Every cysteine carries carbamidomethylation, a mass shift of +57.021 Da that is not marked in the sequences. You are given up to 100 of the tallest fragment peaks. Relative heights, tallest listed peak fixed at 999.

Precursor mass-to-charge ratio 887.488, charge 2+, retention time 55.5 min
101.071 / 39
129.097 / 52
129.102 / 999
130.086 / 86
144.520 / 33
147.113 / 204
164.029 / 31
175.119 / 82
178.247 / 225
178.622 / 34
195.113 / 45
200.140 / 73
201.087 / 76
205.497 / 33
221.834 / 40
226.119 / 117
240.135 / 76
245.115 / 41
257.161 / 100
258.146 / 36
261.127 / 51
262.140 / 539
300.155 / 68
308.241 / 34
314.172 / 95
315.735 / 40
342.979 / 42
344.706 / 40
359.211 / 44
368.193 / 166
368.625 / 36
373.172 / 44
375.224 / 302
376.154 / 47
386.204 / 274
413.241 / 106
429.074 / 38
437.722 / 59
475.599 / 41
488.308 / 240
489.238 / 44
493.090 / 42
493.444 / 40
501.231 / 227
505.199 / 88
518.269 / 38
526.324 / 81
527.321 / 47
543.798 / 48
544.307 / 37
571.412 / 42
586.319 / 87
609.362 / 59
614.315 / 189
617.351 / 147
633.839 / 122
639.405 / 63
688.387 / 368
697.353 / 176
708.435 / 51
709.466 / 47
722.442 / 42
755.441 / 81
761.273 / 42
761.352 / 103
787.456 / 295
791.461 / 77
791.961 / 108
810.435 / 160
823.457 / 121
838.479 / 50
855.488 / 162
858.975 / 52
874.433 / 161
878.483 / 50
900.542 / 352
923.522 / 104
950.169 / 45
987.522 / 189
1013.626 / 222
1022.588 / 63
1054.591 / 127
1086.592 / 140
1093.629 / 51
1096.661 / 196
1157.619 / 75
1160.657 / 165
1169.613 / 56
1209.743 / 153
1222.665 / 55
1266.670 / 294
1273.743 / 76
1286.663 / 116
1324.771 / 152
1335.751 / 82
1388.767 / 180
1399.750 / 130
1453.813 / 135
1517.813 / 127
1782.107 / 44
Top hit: GAKEDLM[Oxidation]ILVAELIDK
ID confidence: almost certain, 99%
Chemical formula: C78H136N18O26S
Theoretical neutral mass: 1772.9594 Da
Explained intensity: 79%
Taxon: Prevotella intermedia
Precursor neutral mass: 1772.961 Da
Identified fragments:
- 101.071: a2
- 129.102: y1-H2O
- 130.086: y1-NH3
- 147.113: y1
- 200.140: int(AK)
- 201.087: int(AE)
- 240.135: b3-NH3
- 245.115: y2-NH3
- 257.161: b3
- 258.146: int(KE)
- 261.127: int(LM[Oxidation])
- 262.140: y2
- 300.155: int(VAE)
- 314.172: int(AEL)
- 368.193: b4-H2O
- 373.172: int(KED)
- 375.224: y3
- 376.154: int(DLM[Oxidation])
- 386.204: b4
- 413.241: int(LVAE)
- 437.722: b8^2+
- 488.308: y4
- 489.238: int(DLM[Oxidation]I)
- 501.231: b5
- 505.199: int(EDLM[Oxidation])
- 543.798: b10^2+
- 586.319: a6
- 614.315: b6
- 617.351: y5
- 688.387: y6
- 697.353: b7-CH4SO
- 761.352: b7
- 787.456: y7
- 791.461: y14-CH4SO^2+
- 791.961: y14-CH4SO^2+ iso1
- 810.435: b8-CH4SO
- 823.457: y14^2+
- 855.488: parent-CH4SO^2+
- 858.975: y15^2+
- 874.433: b8
- 878.483: parent-H2O^2+
- 900.542: y8
- 923.522: b9-CH4SO
- 987.522: b9
- 1013.626: y9
- 1022.588: b10-CH4SO
- 1086.592: b10
- 1093.629: b11-CH4SO
- 1096.661: y10-CH4SO
- 1157.619: b11
- 1160.657: y10
- 1209.743: y11-CH4SO
- 1222.665: b12-CH4SO
- 1273.743: y11
- 1286.663: b12
- 1324.771: y12-CH4SO
- 1335.751: b13-CH4SO
- 1388.767: y12
- 1399.750: b13
- 1453.813: y13-CH4SO
- 1517.813: y13

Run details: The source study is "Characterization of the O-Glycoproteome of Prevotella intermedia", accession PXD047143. Organism(s): Prevotella intermedia ATCC 25611 = DSM 20706. Sample conditions: strain: ATCC 25611. The peptides come from proteins digested with trypsin. The spectra were recorded on Orbitrap Fusion Lumos.